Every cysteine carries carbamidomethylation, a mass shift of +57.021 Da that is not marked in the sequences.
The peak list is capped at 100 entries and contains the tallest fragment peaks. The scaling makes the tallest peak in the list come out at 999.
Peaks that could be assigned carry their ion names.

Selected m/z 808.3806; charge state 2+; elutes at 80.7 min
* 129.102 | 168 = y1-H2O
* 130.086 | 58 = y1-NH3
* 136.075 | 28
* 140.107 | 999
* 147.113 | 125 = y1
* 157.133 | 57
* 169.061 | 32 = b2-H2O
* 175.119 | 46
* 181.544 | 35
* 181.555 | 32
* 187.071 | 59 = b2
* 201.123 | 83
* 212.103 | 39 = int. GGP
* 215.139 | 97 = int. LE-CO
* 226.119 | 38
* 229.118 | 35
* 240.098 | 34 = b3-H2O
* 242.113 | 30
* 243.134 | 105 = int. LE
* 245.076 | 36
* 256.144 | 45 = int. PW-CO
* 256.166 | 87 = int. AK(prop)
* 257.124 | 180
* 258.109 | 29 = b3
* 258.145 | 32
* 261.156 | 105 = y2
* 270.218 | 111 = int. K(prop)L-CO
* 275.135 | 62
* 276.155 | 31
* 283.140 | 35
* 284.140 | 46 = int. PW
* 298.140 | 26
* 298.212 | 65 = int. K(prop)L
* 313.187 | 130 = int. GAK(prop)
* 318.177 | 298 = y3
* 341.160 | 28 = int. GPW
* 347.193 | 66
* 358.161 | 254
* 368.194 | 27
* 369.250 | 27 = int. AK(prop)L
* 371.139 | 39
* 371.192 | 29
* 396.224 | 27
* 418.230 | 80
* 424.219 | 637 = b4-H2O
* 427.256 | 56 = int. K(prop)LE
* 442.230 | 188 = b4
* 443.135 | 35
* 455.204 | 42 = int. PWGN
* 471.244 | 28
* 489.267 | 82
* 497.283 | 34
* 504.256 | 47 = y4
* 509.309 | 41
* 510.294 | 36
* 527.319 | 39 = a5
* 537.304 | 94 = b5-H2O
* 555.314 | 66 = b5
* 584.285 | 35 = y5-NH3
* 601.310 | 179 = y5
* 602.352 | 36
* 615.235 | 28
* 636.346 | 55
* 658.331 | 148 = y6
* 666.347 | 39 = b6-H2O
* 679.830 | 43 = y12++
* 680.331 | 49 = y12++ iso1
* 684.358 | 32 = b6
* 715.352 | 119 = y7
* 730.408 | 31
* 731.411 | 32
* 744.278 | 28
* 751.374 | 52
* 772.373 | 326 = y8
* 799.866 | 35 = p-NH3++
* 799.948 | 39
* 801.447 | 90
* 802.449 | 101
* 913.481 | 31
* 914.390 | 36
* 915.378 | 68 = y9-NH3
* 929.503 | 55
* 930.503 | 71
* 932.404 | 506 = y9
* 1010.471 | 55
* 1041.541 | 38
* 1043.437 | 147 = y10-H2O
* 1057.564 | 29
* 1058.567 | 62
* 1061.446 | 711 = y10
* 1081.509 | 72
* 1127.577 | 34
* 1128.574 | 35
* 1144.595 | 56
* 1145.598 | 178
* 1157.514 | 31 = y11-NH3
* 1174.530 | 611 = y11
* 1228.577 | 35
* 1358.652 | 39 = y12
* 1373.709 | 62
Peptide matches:
- EGAK(prop)LECGGGPWGNK, probability 90%
Modified residues: propionylation on K4
Monoisotopic mass: 1614.7460 Da
Precursor error: +0.4 ppm
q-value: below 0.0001
Observed mass: 1614.747 Da

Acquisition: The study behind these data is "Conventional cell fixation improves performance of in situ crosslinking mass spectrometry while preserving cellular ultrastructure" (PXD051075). The study's record names Escherichia coli and Homo sapiens. Sample details: strain: A549; material: cells; treatment: 4% formaldehyde fixation; dose: 1 mM labeling reagent; time: 30 min labeling; medium: Ham's F-12K with 10% FBS. Protein digestion was performed with trypsin. Measured on Orbitrap Eclipse (HCD).